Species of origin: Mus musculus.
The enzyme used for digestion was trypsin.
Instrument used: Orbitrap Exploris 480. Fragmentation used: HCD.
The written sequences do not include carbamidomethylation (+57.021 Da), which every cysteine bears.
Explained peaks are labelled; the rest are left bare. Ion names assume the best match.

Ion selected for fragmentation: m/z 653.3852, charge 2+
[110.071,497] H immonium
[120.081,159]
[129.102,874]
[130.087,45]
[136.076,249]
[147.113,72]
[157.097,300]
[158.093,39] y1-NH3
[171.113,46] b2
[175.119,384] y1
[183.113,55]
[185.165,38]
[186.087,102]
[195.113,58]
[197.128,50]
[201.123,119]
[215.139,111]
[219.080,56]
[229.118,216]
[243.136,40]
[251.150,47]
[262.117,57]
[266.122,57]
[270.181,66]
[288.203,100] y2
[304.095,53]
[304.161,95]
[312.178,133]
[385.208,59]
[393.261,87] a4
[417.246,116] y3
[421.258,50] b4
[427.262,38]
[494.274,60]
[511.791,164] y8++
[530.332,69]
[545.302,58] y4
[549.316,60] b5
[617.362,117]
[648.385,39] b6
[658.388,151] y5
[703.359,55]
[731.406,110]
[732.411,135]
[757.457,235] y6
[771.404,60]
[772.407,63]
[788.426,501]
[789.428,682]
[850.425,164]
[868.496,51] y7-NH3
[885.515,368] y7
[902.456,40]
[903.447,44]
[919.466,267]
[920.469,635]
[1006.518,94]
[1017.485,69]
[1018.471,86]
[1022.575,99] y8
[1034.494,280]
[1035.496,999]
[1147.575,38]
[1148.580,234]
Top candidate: LGLHQVLQELR - 0.99
Molecular formula: C58H100N18O16
Calculated monoisotopic mass: 1304.7565 Da
Mass error: -0.5 ppm
Bonds covered: 9 of 10
Precursor neutral mass: 1304.756 Da
Order not fixed by the main ion series: L1-G2
Probable co-eluting peptide: GVIDMGNSLIER/2 at m/z 652.34, with b2 157.097, b3 270.181, y2 304.161, b4 385.208, y4 530.332, y5 617.362, y6 731.406, y7 788.426, y8 919.466, y9 1034.494, y10 1147.575